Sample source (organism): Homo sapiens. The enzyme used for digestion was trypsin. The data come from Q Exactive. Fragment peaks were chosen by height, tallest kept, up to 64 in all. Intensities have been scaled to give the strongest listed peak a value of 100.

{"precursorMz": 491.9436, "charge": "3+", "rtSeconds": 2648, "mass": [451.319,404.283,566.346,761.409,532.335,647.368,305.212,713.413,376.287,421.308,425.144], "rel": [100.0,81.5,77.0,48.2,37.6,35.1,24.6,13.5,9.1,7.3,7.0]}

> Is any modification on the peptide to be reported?
Yes (a TMTpro tag on the N-terminus and a TMTpro tag on K7).

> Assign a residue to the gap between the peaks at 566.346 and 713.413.
Peak-to-peak difference 147.067; matches phenylalanine (F), residue mass 147.068.

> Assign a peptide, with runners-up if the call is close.
* [+304.2071]-VQDNFDK[+304.2071], 99%

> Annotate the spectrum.
  305.212 intact tag
  376.287 a1
  404.283 b1
  451.319 y1
  532.335 b2
  566.346 y2
  647.368 b3
  713.413 y3
  761.409 b4